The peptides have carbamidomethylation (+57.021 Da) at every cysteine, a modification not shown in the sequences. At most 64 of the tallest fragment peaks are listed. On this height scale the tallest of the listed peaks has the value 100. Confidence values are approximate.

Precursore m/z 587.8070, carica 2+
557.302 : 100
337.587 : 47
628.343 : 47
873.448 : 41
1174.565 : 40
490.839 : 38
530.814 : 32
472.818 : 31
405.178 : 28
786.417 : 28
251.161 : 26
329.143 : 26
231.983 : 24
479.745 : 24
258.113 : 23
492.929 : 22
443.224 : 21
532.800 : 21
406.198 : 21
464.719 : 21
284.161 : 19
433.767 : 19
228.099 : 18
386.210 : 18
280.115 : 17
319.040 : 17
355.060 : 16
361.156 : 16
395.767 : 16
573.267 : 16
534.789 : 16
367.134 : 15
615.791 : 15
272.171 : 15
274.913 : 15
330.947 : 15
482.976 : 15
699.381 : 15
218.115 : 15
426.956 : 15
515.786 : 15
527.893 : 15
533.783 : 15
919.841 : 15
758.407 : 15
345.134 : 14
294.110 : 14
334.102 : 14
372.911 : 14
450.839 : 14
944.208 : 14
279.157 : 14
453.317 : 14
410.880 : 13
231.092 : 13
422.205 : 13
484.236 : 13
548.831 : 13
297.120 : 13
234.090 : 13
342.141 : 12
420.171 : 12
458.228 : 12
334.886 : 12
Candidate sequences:
1. LSTSSAAPPTSR, highly likely, 90%
Mods: none
Calculated monoisotopic mass: 1173.5990 Da
Precursor error: +0.4 ppm
Protein: Meiotic sister-chromatid recombination protein 3 (MSC3, Q05812)
Protein positions: 79-90
Protein's organism: Saccharomyces cerevisiae
Measured neutral mass: 1173.599 Da
Peak annotations: 284.161 = b3-H2O, 443.224 = y4-NH3, 458.228 = b5-H2O, 557.302 = y5, 628.343 = y6, 699.381 = y7, 786.417 = y8, 873.448 = y9

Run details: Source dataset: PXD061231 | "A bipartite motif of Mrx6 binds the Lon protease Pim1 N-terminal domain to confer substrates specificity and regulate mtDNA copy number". The sample originates from Saccharomyces cerevisiae. The sample: material: mitochondria. Peptides were produced with trypsin as the protease. The peptides were measured on impact II. The peak lists were processed by MaxQuant, which moves fragments of known charge to their 1+ m/z.